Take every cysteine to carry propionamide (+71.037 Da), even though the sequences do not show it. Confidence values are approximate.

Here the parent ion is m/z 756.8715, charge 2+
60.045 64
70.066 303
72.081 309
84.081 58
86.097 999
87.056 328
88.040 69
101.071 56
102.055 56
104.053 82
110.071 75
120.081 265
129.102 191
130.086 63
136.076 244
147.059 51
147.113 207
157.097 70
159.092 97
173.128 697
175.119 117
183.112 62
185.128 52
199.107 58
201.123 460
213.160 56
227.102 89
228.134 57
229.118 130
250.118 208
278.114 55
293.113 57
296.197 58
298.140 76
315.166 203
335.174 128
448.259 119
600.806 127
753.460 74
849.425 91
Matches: {"SLNYWCNLLGMK": "99%"}
Modified residues: only the fixed ones
Elemental formula: C68H105N17O18S2
Calculated monoisotopic mass: 1511.7265 Da
Share of listed intensity explained: 68%
Bond coverage: 6 of 11
From protein: Glyoxalase domain-containing protein 4 (GLOD4, Q9HC38)
Residues: 166-177
Order not fixed by the main ion series: S1-L2, Y4-W5, C6-L8, G10-M11
Ions assigned:
* 60.05 = a1
* 84.08 = immonium K-NH3
* 86.10 = immonium L/I
* 87.06 = immonium N
* 104.05 = immonium M
* 129.10 = y1-H2O
* 130.09 = y1-NH3
* 136.08 = immonium Y
* 147.11 = y1
* 159.09 = immonium W
* 173.13 = a2
* 183.11 = b2-H2O
* 201.12 = b2
* 228.13 = int(LN)
* 250.12 = int(NY-CO)
* 278.11 = int(NY)
* 298.14 = b3-NH3
* 315.17 = b3
* 335.17 = y3
* 448.26 = y4
* 849.43 = y7

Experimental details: Organism: Homo sapiens. Sample details: strain: SH-SY5Y; material: cell lysate tryptic digest (pooled, untreated cells); treatment: none (unconverted control digest); dose: none. Enzyme: trypsin. Instrument: Q Exactive.